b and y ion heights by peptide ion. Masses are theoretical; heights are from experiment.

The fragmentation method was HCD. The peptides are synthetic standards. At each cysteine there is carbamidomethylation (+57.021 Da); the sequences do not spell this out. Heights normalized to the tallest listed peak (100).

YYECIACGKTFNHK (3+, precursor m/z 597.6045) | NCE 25
[147.113,3] (y1)
[284.172,2] (y2)
[327.134,18] (b2)
[398.215,1] (y3)
[416.227,1] (y7^2+)
[456.177,4] (b3)
[496.243,3] (y8^2+)
[531.761,10] (y9^2+)
[545.283,1] (y4)
[588.303,10] (y10^2+)
[616.207,1] (b4)
[646.331,2] (y5)
[668.318,28] (y11^2+)
[729.291,1] (b5)
[732.840,100] (y12^2+)
[800.328,1] (b6)
[814.371,33] (y13^2+)
[822.850,1] (b13^2+)
[831.447,2] (y7)
[991.478,3] (y8)
[1062.515,3] (y9)
[1175.599,1] (y10)

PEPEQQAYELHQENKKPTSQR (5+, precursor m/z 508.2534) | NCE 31
[175.119,7] (y1)
[227.103,55] (b2)
[294.659,12] (y5^2+)
[324.155,12] (b3)
[358.706,7] (y6^2+)
[451.573,14] (y11^3+)
[453.198,29] (b4)
[489.267,22] (y12^3+)
[532.281,27] (y13^3+)
[581.257,31] (b5)
[586.636,82] (y14^3+)
[588.310,100] (y5)
[608.326,22] (y10^2+)
[610.315,81] (y15^3+)
[676.855,34] (y11^2+)
[709.315,11] (b6)
[733.397,19] (y12^2+)
[797.918,15] (y13^2+)
[879.450,10] (y14^2+)

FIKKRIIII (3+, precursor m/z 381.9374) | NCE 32
[132.102,100] (y1)
[245.186,7] (y2)
[261.160,16] (b2)
[314.231,11] (y5^2+)
[337.229,27] (b5^2+)
[393.771,39] (b6^2+)
[442.326,3] (y7^2+)
[450.313,71] (b7^2+)
[498.868,3] (y8^2+)
[506.855,16] (b8^2+)
[673.451,14] (b5)
[755.550,6] (y6)
[786.535,19] (b6)
[883.645,3] (y7)
[899.619,34] (b7)

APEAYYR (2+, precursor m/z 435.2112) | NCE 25
[169.097,9] (b2)
[175.119,2] (y1)
[298.140,5] (b3)
[338.182,3] (y2)
[351.166,1] (y5^2+)
[369.177,1] (b4)
[399.693,100] (y6^2+)
[501.246,6] (y3)
[532.240,1] (b5)
[572.283,20] (y4)
[701.325,30] (y5)
[798.378,6] (y6)

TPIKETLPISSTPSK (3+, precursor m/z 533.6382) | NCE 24
[147.113,1] (y1)
[199.108,2] (b2)
[234.145,1] (y2)
[285.168,1] (b5^2+)
[303.658,1] (y6^2+)
[312.192,1] (b3)
[331.198,5] (y3)
[335.692,1] (b6^2+)
[392.234,10] (b7^2+)
[408.727,100] (y8^2+)
[440.287,1] (b4)
[440.761,23] (b8^2+)
[465.269,1] (y9^2+)
[497.303,6] (b9^2+)
[519.277,6] (y5)
[540.819,2] (b10^2+)
[569.329,1] (b5)
[584.335,1] (b11^2+)
[606.309,46] (y6)
[634.858,1] (b12^2+)
[644.361,1] (y12^2+)
[670.377,5] (b6)
[700.903,2] (y13^2+)
[719.393,11] (y7)
[749.430,2] (y14^2+)
[783.461,28] (b7)
[816.446,22] (y8)
[880.514,1] (b8)
[929.530,1] (y9)
[993.598,1] (b9)
[1080.630,1] (b10)
[1159.620,1] (y11)

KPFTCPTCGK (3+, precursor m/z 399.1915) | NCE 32
[147.113,45] (y1)
[204.134,37] (y2)
[226.155,49] (b2)
[281.636,28] (y5^2+)
[364.165,73] (y3)
[366.181,3] (b6^2+)
[373.223,18] (b3)
[465.213,50] (y4)
[474.271,52] (b4)
[562.265,100] (y5)
[634.302,18] (b5)

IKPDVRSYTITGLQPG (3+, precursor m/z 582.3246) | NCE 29
[173.092,100] (y2)
[242.186,10] (b2)
[301.151,1] (y3)
[414.235,1] (y4)
[454.266,1] (b4)
[530.793,2] (b9^2+)
[572.304,1] (y6)
[587.335,2] (b10^2+)
[637.859,2] (b11^2+)
[666.370,23] (b12^2+)
[722.912,11] (b13^2+)
[786.941,12] (b14^2+)
[959.531,1] (b8)
[1060.579,1] (b9)
[1173.663,2] (b10)
[1274.710,1] (b11)
[1444.816,3] (b13)

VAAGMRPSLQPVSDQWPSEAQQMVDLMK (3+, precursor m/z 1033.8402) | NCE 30
[147.113,15] (y1)
[171.113,16] (b2)
[242.150,10] (b3)
[278.153,13] (y2)
[391.237,10] (y3)
[506.264,29] (y4)
[506.274,29] (b10^2+)
[554.800,11] (b11^2+)
[586.313,19] (b6)
[605.333,13] (y5)
[688.831,16] (y12^2+)
[736.373,18] (y6)
[769.393,5] (b15^2+)
[770.398,9] (b8)
[862.433,16] (b16^2+)
[864.432,9] (y7)
[883.482,15] (b9)
[992.490,10] (y8)
[1011.540,100] (b10)
[1063.527,17] (y9)
[1192.570,7] (y10)
[1207.662,14] (b12)
[1279.602,12] (y11)
[1335.654,15] (y23^2+)
[1376.655,71] (y12)
[1409.721,29] (b14)
[1537.779,17] (b15)
[1562.734,5] (y13)
[1723.858,7] (b16)

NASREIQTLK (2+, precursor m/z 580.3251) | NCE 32
[147.113,100] (y1)
[186.087,18] (b2)
[260.197,53] (y2)
[336.177,3] (b6^2+)
[361.245,32] (y3)
[400.206,34] (b7^2+)
[429.220,6] (b4)
[450.730,37] (b8^2+)
[487.785,5] (y8^2+)
[489.303,12] (y4)
[523.304,8] (y9^2+)
[558.263,7] (b5)
[602.387,7] (y5)
[671.347,31] (b6)
[731.430,6] (y6)
[799.406,63] (b7)
[900.453,97] (b8)
[974.563,13] (y8)
[1013.537,87] (b9)

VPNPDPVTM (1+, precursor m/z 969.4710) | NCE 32
[197.128,47] (b2)
[251.106,27] (y2)
[311.171,37] (b3)
[350.174,3] (y3)
[408.224,4] (b4)
[447.227,74] (y4)
[523.251,100] (b5)
[562.254,6] (y5)
[620.304,14] (b6)
[659.307,62] (y6)
[719.372,18] (b7)
[773.350,6] (y7)
[820.420,5] (b8)
[870.403,19] (y8)

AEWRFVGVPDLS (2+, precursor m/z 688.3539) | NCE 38
[106.050,4] (y1)
[201.087,6] (b2)
[219.134,35] (y2)
[334.161,5] (y3)
[387.166,3] (b3)
[423.716,3] (b7^2+)
[431.214,68] (y4)
[530.282,1] (y5)
[543.267,31] (b4)
[690.336,13] (b5)
[789.404,12] (b6)
[846.426,100] (b7)
[945.494,95] (b8)
[989.541,2] (y9)
[1157.574,82] (b10)
[1175.621,3] (y10)

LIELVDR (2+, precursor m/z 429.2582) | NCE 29
[175.119,13] (y1)
[227.175,16] (b2)
[290.146,4] (y2)
[356.218,4] (b3)
[372.716,1] (y6^2+)
[389.214,9] (y3)
[502.298,22] (y4)
[631.341,100] (y5)
[744.425,14] (y6)